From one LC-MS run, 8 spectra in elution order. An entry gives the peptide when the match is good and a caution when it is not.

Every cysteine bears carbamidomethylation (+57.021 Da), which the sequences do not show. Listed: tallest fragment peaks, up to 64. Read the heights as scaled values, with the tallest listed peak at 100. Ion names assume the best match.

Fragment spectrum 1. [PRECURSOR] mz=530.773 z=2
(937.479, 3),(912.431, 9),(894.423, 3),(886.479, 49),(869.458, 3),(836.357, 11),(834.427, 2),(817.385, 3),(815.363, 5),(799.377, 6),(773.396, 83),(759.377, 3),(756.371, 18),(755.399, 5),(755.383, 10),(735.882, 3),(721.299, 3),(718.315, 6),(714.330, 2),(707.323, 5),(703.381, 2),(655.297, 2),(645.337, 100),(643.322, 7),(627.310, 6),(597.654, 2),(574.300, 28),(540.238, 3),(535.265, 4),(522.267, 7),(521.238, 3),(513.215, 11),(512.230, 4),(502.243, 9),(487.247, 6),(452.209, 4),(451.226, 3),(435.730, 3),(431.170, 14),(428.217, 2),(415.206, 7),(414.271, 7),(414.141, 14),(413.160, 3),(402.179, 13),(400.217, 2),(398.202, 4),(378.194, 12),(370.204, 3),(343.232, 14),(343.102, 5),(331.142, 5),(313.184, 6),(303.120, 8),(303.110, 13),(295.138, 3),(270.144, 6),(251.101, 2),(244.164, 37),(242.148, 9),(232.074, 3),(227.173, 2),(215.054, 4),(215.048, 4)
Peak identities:
* 244.164 = y2 +PK
* 343.232 = y3 +V
* 414.271 = y4 +A
* 574.300 = y5 +C
* 645.337 = y6 +A
* 773.396 = y7 +Q
* 886.479 = y8 +L
* 487.247 = b5
* 718.315 = b7 +CA
* 817.385 = b8 +V
* 756.371 = y7-NH3
* 869.458 = y8-NH3
* 270.144 = b3-H2O
* 398.202 = b4-H2O
* 799.377 = b8-H2O
* 522.267 = precursor-NH3^2+
* 232.074 = AC internal
* 242.148 = LQ internal
* 303.110 = ACA internal
* 313.184 = LQA internal
* 331.142 = CAV internal
* 400.217 = SLQA internal
* 402.179 = ACAV internal
* 431.170 = QACA internal
Proposed peptide: SSLQACAVPK - firm
Monoisotopic mass: 1059.5383 Da
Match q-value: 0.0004

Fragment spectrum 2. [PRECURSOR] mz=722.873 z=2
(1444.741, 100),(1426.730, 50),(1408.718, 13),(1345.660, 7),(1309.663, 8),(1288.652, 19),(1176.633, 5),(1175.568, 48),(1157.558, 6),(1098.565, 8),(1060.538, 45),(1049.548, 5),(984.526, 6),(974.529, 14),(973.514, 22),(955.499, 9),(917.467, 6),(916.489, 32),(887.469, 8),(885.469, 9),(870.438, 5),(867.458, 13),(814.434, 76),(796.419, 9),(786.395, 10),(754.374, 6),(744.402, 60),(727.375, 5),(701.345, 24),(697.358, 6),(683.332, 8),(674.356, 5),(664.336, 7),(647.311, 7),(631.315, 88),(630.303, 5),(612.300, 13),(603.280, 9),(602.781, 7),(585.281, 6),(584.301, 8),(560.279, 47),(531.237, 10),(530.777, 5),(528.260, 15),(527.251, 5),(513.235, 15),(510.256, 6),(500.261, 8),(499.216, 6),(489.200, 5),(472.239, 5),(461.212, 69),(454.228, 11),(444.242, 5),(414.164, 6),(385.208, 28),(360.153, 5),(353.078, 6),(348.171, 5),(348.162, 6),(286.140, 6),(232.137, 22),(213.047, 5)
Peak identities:
* 232.137 = y2 +GR
* 461.212 = y4 +NN(deam)
* 560.279 = y5 +V
* 631.315 = y6 +A
* 744.402 = y7 +L
* 916.489 = y9 +TA
* 973.514 = y10 +G
* 1060.538 = y11 +S
* 530.777 = y11^2+
* 1175.568 = y12 +D
* 1288.652 = y13 +I
* 1345.660 = y14 +G
* 385.208 = b4
* 472.239 = b5 +S
* 630.303 = b7 +GT
* 701.345 = b8 +A
* 814.434 = b9 +L
* 885.469 = b10 +A
* 984.526 = b11 +V
* 1098.565 = b12 +N
* 727.375 = y7-NH3
* 955.499 = y10-H2O
* 1157.558 = y12-H2O
* 664.336 = y14-H2O^2+
* 454.228 = b5-H2O
* 612.300 = b7-H2O
* 683.332 = b8-H2O
* 796.419 = b9-H2O
* 867.458 = b10-H2O
* 1444.741 = precursor
* 286.140 = GID internal
Proposed peptide: VGIDSGTALAVNN(deam)GR - good
Monoisotopic mass: 1443.7318 Da
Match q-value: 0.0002

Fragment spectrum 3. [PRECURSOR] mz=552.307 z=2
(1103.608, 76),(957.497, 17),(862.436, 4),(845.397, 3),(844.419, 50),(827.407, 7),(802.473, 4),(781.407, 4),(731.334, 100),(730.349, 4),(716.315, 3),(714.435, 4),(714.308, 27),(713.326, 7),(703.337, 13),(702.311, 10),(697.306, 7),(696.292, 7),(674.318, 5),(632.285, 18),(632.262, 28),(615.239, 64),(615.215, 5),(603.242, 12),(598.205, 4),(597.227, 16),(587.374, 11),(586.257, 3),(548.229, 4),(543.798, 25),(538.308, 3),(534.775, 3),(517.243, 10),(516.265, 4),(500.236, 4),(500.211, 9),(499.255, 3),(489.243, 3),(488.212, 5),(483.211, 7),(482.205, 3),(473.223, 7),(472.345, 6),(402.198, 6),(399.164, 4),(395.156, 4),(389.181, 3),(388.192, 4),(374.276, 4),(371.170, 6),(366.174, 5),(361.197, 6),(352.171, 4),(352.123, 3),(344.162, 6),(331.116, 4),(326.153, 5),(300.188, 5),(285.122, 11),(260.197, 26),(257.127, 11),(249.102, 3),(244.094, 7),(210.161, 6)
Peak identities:
* 260.197 = y2 +LK
* 472.345 = y4 +VI
* 587.374 = y5 +D
* 389.181 = b4
* 517.243 = b5 +Q
* 632.262 = b6 +D
* 731.334 = b7 +V
* 844.419 = b8 +I
* 957.497 = b9 +L
* 371.170 = b4-H2O
* 500.211 = b5-NH3
* 615.239 = b6-NH3
* 713.326 = b7-H2O
* 714.308 = b7-NH3
* 489.243 = a5
* 703.337 = a7
* 543.798 = precursor-NH3^2+
* 1103.608 = precursor
* 244.094 = QD internal
Proposed peptide: GVYS(-h2o)QDVILK - tentative

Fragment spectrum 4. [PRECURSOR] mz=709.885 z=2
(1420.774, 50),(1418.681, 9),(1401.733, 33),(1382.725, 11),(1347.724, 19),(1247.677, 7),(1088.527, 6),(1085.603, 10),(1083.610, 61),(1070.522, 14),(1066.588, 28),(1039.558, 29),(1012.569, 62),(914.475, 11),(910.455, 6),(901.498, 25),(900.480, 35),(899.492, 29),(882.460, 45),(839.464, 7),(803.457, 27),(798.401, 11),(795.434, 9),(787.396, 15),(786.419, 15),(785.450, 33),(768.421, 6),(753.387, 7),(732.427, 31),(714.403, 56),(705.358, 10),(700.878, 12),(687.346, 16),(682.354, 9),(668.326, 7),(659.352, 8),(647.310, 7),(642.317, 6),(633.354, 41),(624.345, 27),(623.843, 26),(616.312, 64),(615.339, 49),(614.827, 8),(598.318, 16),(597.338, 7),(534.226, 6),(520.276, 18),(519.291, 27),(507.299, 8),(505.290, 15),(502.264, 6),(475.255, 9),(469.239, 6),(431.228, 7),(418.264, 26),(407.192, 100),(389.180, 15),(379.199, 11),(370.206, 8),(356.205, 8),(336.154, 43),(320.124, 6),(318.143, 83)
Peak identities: nothing assigned
Proposed peptide: no reliable match

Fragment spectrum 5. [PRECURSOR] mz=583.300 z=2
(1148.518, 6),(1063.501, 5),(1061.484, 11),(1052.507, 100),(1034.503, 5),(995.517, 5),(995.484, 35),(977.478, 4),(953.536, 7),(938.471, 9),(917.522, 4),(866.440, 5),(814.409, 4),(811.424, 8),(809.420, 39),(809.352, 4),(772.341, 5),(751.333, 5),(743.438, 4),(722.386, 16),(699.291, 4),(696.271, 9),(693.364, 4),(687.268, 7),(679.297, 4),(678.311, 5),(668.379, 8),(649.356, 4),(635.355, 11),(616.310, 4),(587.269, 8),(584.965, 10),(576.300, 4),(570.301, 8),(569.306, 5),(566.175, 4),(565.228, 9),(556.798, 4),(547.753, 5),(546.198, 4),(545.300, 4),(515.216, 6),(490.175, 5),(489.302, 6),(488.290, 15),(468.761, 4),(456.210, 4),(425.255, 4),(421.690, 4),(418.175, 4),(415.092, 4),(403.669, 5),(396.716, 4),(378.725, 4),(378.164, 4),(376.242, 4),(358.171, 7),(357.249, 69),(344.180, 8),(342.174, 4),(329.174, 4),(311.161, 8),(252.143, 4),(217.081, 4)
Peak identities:
* 357.249 = y3 +PLK
* 488.290 = y4 +M
* 635.355 = y5 +F
* 722.386 = y6 +S
* 809.420 = y7 +S
* 938.471 = y8 +E
* 995.484 = y9 +G
* 1052.507 = y10 +G
* 678.311 = b7
* 809.352 = b8 +M
* 977.478 = y9-H2O
* 1034.503 = y10-H2O
* 217.081 = ES internal
Proposed peptide: IGGESSFMPLK - firm
Monoisotopic mass: 1164.5849 Da
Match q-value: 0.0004

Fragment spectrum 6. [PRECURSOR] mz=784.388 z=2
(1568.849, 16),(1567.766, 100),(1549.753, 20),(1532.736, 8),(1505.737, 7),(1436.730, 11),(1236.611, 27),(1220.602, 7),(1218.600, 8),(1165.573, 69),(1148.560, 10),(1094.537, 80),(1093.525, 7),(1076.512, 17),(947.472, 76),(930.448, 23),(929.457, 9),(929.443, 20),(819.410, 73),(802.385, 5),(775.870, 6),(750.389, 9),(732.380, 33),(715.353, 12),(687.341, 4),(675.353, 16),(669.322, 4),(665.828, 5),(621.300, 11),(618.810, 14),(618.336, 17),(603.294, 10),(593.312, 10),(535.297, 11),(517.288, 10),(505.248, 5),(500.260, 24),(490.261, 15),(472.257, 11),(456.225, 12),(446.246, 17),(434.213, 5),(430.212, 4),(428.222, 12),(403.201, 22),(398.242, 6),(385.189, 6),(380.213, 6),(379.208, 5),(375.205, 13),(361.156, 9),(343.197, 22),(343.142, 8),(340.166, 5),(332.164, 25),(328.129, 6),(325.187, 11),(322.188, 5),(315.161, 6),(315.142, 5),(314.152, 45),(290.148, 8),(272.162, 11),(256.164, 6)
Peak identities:
* 322.188 = y2 +FR
* 379.208 = y3 +G
* 535.297 = y5 +GV
* 618.336 = y6 +T(-h2o)
* 732.380 = y7 +N
* 819.410 = y8 +S
* 947.472 = y9 +Q
* 1094.537 = y10 +F
* 1165.573 = y11 +A
* 1236.611 = y12 +A
* 618.810 = y12^2+
* 675.353 = y13^2+ +L
* 1436.730 = y14 +S
* 332.164 = b3 +MSL
* 403.201 = b4 +A
* 621.300 = b6 +AF
* 715.353 = y7-NH3
* 802.385 = y8-NH3
* 929.457 = y9-H2O
* 930.448 = y9-NH3
* 1218.600 = y12-H2O
* 314.152 = b3-H2O
* 385.189 = b4-H2O
* 456.225 = b5-H2O
* 603.294 = b6-H2O
* 375.205 = a4
* 593.312 = a6
* 775.870 = precursor-NH3^2+
* 1567.766 = precursor
* 256.164 = LAA internal
* 272.162 = SLA internal
* 290.148 = AAF internal
* 343.197 = SLAA internal
Proposed peptide: MSLAAFQSNT(-h2o)GVGFR - good
Monoisotopic mass: 1566.7613 Da
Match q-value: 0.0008

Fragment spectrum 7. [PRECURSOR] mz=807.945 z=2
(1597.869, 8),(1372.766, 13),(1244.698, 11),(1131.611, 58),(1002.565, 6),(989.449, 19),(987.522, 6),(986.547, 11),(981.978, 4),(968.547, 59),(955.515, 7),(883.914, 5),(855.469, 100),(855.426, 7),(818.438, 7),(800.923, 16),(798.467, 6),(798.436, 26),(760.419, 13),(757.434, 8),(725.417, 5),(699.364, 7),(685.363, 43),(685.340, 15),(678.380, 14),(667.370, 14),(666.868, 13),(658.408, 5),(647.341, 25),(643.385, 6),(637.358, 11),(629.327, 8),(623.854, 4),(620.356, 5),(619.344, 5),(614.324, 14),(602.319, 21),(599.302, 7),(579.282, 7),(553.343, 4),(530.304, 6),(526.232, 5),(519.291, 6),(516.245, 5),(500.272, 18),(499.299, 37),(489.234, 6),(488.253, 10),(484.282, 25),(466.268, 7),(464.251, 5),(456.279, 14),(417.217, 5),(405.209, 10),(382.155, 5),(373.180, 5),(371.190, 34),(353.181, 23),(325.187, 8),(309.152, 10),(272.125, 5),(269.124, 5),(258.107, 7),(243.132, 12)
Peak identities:
* 499.299 = y4
* 614.324 = y5 +D
* 685.363 = y6 +A
* 798.436 = y7 +L
* 855.469 = y8 +G
* 968.547 = y9 +L
* 1131.611 = y10 +Y
* 1244.698 = y11 +L
* 1372.766 = y12 +Q
* 243.132 = b2 +LE
* 371.190 = b3 +Q
* 484.282 = b4 +L
* 647.341 = b5 +Y
* 760.419 = b6 +L
* 678.380 = y12-NH3^2+
* 353.181 = b3-H2O
* 466.268 = b4-H2O
* 629.327 = b5-H2O
* 456.279 = a4
* 619.344 = a5
* 258.107 = EQ internal
* 325.187 = QT(-h2o)L internal
Proposed peptide: LEQLYLGLADQT(-h2o)LR - fair

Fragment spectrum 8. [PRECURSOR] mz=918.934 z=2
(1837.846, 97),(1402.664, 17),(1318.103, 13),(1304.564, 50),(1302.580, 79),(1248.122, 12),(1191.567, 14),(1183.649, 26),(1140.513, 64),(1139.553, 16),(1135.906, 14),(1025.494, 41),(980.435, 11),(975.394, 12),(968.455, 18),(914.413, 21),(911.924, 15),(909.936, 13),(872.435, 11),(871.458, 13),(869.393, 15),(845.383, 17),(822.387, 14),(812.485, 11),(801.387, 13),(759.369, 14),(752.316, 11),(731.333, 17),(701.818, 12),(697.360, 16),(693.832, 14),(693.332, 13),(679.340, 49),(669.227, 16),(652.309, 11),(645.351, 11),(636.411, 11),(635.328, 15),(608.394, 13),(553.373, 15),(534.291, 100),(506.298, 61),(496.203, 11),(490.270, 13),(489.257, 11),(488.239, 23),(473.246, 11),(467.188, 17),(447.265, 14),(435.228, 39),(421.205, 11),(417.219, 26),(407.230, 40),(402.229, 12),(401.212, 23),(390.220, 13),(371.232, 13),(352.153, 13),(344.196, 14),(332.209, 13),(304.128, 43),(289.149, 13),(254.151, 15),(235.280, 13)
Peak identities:
* 401.212 = y3 +PER
* 488.239 = y4 +S
* 968.455 = y7 +FWF
* 1025.494 = y8 +G
* 1140.513 = y9 +N(deam)
* 1402.664 = y11 +VY
* 701.818 = y11^2+
* 435.228 = b4
* 534.291 = b5 +V
* 697.360 = b6 +Y
* 869.393 = b8 +N(deam)G
* 304.128 = b3-H2O
* 417.219 = b4-H2O
* 679.340 = b6-H2O
* 407.230 = a4
* 506.298 = a5
* 909.936 = precursor-H2O^2+
Proposed peptide: YASLVYN(deam)GFWFSPER - good
Monoisotopic mass: 1835.8519 Da
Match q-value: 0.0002

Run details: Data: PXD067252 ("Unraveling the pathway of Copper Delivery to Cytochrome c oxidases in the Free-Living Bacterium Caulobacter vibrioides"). The specimen is from Caulobacter vibrioides NA1000. The sample: strain: NA1000; material: whole cells. Protein digestion was performed with trypsin. The mass spectrometer used for acquisition was timsTOF Pro.